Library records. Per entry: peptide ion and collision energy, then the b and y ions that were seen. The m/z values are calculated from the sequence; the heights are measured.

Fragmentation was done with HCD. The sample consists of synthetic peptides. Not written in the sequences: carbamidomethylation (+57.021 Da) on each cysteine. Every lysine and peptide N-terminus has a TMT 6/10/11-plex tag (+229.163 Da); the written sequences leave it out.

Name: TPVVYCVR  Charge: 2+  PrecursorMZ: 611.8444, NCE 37
175.119 32 y1
274.187 5 y2
331.218 50 b1
434.218 3 y3
446.739 1 y7(2+)
527.339 17 b3
597.281 8 y4
626.407 33 b4
696.350 10 y5
789.471 17 b5
795.418 7 y6
892.471 100 y7
949.501 14 b6
1048.570 5 b7

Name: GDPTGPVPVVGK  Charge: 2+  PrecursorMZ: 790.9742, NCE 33
287.192 5 b1
376.276 16 y1
402.219 100 b2
433.297 18 y2
532.366 13 y3
590.369 5 y10(2+)
600.319 8 b4
657.341 11 b5
728.487 45 y5
754.393 3 b6
853.462 21 b7
924.608 11 y7
981.629 11 y8
1049.583 8 b9
1148.651 5 b10
1179.730 37 y10

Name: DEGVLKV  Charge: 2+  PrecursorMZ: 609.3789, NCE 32
345.197 51 b1
474.240 48 b2
475.344 28 y2
531.261 14 b3
550.839 100 b6(2+)
588.428 43 y3
630.330 46 b4
687.497 8 y4
743.414 26 b5
744.518 37 y5
873.561 30 y6

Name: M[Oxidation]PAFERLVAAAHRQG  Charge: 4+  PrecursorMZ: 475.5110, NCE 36
204.098 3 y2
249.133 68 y4(2+)
284.651 24 y5(2+)
320.170 11 y6(2+)
355.688 8 y7(2+)
360.199 51 y3
377.206 62 b1
405.222 3 y8(2+)
452.249 2 y12(3+)
461.764 3 y9(2+)
489.257 18 b6(2+)
497.258 100 y4
508.279 13 y14(3+)
539.815 6 y10(2+)
545.295 8 b3
545.799 17 b7(2+)
565.982 1 b13(3+)
568.295 57 y5
595.334 22 b8(2+)
604.336 12 y11(2+)
630.852 30 b9(2+)
639.332 30 y6
666.371 18 b10(2+)
677.871 38 y12(2+)
701.889 6 b11(2+)
710.369 21 y7
713.389 10 y13(2+)
761.916 14 y14(2+)
809.438 4 y8
922.522 2 y9

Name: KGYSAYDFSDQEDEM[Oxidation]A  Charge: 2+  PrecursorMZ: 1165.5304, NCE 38
237.090 21 y2
366.133 2 y3
481.160 2 y4
587.428 36 b1
644.450 11 b2
695.874 26 b8(2+)
739.390 13 b9(2+)
796.904 100 b10(2+)
807.513 17 b3
860.933 19 b11(2+)
894.545 19 b4
925.454 9 b12(2+)
965.582 19 b5
982.968 28 b13(2+)
1047.489 6 b14(2+)
1128.645 11 b6
1243.672 53 b7
1390.741 6 b8
1477.773 2 b9
1592.800 9 b10

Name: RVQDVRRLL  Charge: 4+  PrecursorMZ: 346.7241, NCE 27
193.639 1 b1(2+)
307.203 4 b3(2+)
328.732 100 y5(2+)
364.716 72 b4(2+)
485.340 1 b2

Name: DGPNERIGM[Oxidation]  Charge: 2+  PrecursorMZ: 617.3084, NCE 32
166.053 17 y1
223.075 17 y2
345.197 100 b1
449.733 50 b6(2+)
534.785 33 b8(2+)
613.314 17 b4
742.357 33 b5
889.420 83 y8

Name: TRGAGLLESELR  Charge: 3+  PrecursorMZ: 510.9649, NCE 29
175.119 13 y1
244.163 2 b2(2+)
288.203 48 y2
373.706 1 y6(2+)
393.245 4 b6(2+)
449.787 5 b7(2+)
504.278 10 y4
514.309 21 b8(2+)
557.825 11 b9(2+)
622.346 100 b10(2+)
633.320 11 y5
678.888 13 b11(2+)
746.404 6 y6
1044.568 1 y10